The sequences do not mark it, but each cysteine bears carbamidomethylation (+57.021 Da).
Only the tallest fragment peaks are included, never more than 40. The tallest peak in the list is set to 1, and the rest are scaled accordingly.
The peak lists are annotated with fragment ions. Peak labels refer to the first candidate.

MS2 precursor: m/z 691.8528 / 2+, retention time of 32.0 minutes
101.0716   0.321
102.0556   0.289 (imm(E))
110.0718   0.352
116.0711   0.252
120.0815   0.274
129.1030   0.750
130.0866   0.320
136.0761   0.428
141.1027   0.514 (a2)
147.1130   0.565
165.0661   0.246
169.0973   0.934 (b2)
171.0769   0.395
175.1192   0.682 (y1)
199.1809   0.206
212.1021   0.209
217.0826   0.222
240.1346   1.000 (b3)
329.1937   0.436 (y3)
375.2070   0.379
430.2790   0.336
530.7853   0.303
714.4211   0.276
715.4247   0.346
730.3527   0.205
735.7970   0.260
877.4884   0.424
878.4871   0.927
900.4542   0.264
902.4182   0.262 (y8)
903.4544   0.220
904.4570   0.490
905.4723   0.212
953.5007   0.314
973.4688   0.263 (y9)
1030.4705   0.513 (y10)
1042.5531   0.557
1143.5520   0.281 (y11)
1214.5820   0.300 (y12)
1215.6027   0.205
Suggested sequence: PAAIGASLEEDGPR
Confidence: 99%
Next best: none
Formula: C58H95N17O22 | Precursor error: +5.3 ppm | Share of listed intensity explained: 35% | Precursor neutral mass: 1381.691 Da

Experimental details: The proteins underwent trypsin digestion. Fragmentation technique: HCD.